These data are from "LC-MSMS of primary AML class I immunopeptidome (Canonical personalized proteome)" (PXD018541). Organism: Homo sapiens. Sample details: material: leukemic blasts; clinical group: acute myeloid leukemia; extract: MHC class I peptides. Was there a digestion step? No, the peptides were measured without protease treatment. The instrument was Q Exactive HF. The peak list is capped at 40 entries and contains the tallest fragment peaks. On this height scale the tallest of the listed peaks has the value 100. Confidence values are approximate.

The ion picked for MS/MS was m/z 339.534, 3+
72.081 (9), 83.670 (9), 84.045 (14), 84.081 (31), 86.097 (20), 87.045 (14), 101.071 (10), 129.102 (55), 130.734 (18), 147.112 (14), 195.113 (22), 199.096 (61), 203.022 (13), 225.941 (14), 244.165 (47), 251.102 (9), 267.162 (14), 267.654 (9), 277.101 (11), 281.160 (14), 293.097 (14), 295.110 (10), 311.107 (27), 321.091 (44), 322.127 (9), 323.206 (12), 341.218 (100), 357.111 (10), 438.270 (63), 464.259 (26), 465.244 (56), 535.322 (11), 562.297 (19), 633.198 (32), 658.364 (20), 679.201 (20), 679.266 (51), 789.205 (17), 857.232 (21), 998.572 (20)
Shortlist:
* QQKPPPPPK: 99%
PTMs: none
Matched intensity: 50%
Protein match: ATP-dependent clpX-like chaperone, mitochondrial (CLPX, O76031)
Position in protein: 162-170
Species: Homo sapiens
Observed mass: 1015.580 Da
Peaks accounted for:
ion	m/z
y(3)	341.22
y(4)	438.27
b(4)-NH3	465.24
y(1)-H2O	129.10
y(2)	244.17
imm. K-NH3	84.08
b(4)-H2O	464.26
b(6)-H2O	658.36
b(5)-NH3	562.30
imm. Q-NH3	84.05
b(5)-H2O++	281.16
y(1)	147.11
y(3)-H2O	323.21
y(5)	535.32
a(1)	101.07